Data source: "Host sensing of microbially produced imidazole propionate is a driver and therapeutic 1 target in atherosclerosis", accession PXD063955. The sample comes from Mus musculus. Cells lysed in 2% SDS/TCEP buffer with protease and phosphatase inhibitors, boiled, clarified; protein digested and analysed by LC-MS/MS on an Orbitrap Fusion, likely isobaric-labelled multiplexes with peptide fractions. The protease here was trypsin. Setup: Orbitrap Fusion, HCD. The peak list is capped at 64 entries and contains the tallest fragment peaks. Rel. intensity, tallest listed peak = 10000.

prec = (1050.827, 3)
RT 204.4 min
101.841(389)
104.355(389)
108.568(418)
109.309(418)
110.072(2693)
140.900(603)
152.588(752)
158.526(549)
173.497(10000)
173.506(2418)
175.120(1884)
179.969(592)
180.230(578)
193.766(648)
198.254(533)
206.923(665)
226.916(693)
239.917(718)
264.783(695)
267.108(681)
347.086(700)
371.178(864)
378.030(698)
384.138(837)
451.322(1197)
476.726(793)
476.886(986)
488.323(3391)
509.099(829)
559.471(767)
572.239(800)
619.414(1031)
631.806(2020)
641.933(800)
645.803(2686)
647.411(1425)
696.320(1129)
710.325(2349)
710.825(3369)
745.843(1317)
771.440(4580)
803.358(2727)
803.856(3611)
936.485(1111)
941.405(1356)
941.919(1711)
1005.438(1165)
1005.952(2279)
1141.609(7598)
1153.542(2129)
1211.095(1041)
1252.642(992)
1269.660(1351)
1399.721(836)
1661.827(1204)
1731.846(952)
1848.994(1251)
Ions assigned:
Imm-H 110.072
y1 175.120
int. HE 267.108
int. PC[Carbamidomethyl]L 371.178
y4 488.323
a4 619.414
b9^2 645.803
b4 647.411
b10^2 710.325
b10^2+i 710.825
b11^2 745.843
y7 771.440
b12^2 803.358
b12^2+i 803.856
b6 936.485
b14^2 941.405
b15^2 1005.438
y10 1141.609
b8 1153.542
y11-NH3 1252.642
y11 1269.660
y15 1731.846
Best hit: [TMTpro]-TAGLC[Carbamidomethyl]EGC[Carbamidomethyl]HEADFEQPC[Carbamidomethyl]LPADSLLR
Reliability: 0.99
Mods: a TMTpro tag on the N-terminus, carbamidomethylation on C5, carbamidomethylation on C8 and carbamidomethylation on C17
Intensity explained: 55%
Protein match: Ubiquitin carboxyl-terminal hydrolase 10 (Usp10, P52479)
Location: 235-259